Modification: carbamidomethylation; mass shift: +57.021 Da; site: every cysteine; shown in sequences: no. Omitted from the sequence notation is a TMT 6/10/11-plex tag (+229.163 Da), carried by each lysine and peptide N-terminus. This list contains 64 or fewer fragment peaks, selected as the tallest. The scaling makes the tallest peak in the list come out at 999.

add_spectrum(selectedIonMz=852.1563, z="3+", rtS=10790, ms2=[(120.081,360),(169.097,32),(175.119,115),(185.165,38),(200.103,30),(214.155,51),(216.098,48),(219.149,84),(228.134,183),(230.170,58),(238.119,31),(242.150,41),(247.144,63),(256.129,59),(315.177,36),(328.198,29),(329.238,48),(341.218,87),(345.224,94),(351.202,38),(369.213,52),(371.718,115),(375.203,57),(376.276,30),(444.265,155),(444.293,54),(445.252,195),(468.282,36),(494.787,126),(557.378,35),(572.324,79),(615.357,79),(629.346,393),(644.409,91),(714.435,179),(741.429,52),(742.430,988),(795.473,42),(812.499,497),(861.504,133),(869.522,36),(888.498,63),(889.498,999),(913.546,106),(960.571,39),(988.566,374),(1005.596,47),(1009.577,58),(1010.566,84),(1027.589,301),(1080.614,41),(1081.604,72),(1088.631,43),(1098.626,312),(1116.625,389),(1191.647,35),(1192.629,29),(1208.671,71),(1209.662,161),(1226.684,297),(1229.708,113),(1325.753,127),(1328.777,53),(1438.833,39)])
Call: VDQGLFVQLVQANTPASLVGLR (confidence 0.99)
Modifications: only the fixed ones
Error: -0.4 ppm
From protein: Syntenin-2 (SDCBP2, Q9H190)
Fragment matches: b(6) 889.498, b(5) 742.430, y(8) 812.499, b(4) 629.346, b(8) 1116.625, b(7) 988.566, imm F 120.081, y(11) 1098.626, y(10) 1027.589, y(12) 1226.684, internal VQ 228.134, a(5) 714.435, y(12)-NH3 1209.662, b(2) 444.265, a(6) 861.504, y(13) 1325.753, y(1) 175.119, b(9) 1229.708, y(9) 913.546, y(3) 345.224, y(6) 644.409, internal VQL 341.218, internal FV-CO 219.149, y(10)-NH3 1010.566, b(3) 572.324, y(11)-NH3 1081.604, y(12)-H2O 1208.671, internal FV 247.144, internal PAS 256.129, y(10)-H2O 1009.577, cleaved tag 230.170, internal FVQ 375.203, y(4) 444.293, b(10) 1328.777, internal PASL 369.213, internal QL-CO 214.155, b(1) 329.238, internal NT 216.098, a(8) 1088.631, y(8)-NH3 795.473, internal QL 242.150, y(11)-H2O 1080.614, y(14) 1438.833, a(7) 960.571, internal PASLV 468.282, y(5) 557.378, internal PA 169.097, internal PAS-H2O 238.119, internal QA 200.103, y(3)-NH3 328.198

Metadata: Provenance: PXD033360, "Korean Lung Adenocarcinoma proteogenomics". The sample comes from Homo sapiens. Experimental condition: material: lung tissue; clinical group: never-smoker lung adenocarcinoma without EGFR or ALK alteration; extract: tryptic peptides, high-pH reversed-phase fraction, global proteome; fraction: 23. Enzyme: trypsin. Mass spectrometer Q Exactive, fragmentation HCD.